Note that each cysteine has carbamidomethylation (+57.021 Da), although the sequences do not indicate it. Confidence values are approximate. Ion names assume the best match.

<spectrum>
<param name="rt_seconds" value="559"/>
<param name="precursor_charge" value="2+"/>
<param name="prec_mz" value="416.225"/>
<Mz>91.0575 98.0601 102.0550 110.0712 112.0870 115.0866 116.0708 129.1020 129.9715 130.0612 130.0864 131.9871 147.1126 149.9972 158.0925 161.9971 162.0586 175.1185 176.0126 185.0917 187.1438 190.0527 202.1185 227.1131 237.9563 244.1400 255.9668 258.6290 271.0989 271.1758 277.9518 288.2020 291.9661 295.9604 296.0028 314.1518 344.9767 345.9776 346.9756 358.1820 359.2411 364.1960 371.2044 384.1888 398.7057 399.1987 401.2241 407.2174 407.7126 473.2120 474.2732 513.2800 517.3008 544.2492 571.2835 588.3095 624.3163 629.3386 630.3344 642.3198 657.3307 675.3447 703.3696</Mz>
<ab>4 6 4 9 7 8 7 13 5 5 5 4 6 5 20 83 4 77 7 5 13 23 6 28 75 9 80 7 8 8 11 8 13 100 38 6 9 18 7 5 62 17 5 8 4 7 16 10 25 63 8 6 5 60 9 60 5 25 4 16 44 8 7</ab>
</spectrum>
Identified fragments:
y1 +R: 175.1185
y2 +I: 288.2020
y3 +A: 359.2411
y4 +D: 474.2732
y5 +N: 588.3095
b2 +SR: 244.1400
b3 +N: 358.1820
b4 +D: 473.2120
b5 +A: 544.2492
b6 +I: 657.3307
y1-NH3: 158.0925
y2-NH3: 271.1758
y5-NH3: 571.2835
y6-NH3++: 364.1960
b2-NH3: 227.1131
a6: 629.3386
precursor-H2O++: 407.2174
precursor-NH3++: 407.7126
R-NH3 immonium: 112.0870
Best candidate: SRNDAIR
Assignment confidence: low, 50%
Next best: SRNDALR [low, 50%]
Precursor neutral mass: 830.435 Da

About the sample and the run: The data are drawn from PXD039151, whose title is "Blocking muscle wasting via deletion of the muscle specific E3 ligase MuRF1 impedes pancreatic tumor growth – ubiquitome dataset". Sample: Mus musculus. The sample: material: tibialis anterior muscle (pooled); extract: diGly (K-ε-GG) ubiquitin remnant peptide enrichment. Digested with trypsin. Fragmentation by HCD; spectra measured on Orbitrap Fusion Lumos.